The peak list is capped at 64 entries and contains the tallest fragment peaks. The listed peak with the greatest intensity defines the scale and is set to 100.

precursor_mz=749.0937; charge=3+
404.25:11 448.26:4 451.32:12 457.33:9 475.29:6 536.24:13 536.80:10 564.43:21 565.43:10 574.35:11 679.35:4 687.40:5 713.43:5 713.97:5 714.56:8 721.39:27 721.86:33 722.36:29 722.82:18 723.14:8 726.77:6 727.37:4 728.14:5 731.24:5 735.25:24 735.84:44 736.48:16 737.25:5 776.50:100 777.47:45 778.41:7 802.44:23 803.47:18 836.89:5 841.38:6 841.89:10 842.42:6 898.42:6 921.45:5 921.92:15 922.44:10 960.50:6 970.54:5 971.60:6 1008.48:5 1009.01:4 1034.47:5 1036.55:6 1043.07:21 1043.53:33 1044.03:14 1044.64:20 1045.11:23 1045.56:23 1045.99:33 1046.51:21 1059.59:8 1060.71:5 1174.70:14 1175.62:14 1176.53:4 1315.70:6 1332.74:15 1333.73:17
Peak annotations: 451.32 = y(1) +K(tmtpro), 564.43 = y(2) +L, 679.35 = y(3) +D, 776.50 = y(4) +P, 970.54 = y(6) +GH, 536.24 = y(7)(2+) +T, 722.36 = y(11)(2+), 921.92 = y(15)(2+), 404.25 = b(1) +(tmtpro)-V, 475.29 = b(2) +A, 574.35 = b(3) +V, 687.40 = b(4) +L, 802.44 = b(5) +D, 960.50 = b(7) +TG, 1059.59 = b(8) +V, 1174.70 = b(9) +D, 1332.74 = b(11) +TG, 735.84 = b(12)(2+) +H, 841.89 = b(14)(2+) +PD, 713.43 = y(11)-18(2+), 457.33 = b(2)-18 or y(5)(2+), 565.43 = y(2) M+1, 777.47 = y(4) M+1, 1060.71 = b(8) M+1
Ranking: {"(tmtpro)-VAVLDTGVDTGHPDLK(tmtpro)": 0.99}
Mods: a TMTpro tag on the N-terminus and a TMTpro tag on K16
Molecular formula: C87[13C]14H167N21[15N]4O31
Precursor error: -0.8 ppm
Share of listed intensity explained: 46%
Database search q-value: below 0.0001
Protein: Putative secreted peptidase (KY5_2507c, A0A291Q7P9)
Residues: 223-238
Taxon: Streptomyces formicae
Neutral mass: 2244.259 Da
Residues the ladder does not order: T6-G7

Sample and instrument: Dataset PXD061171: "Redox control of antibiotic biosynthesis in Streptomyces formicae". This sample is of Streptomyces formicae origin. Protease for the digest: trypsin. Instrument: Orbitrap Eclipse; fragmentation: CID. Fragment masses are of low resolution, good to about 0.5 m/z.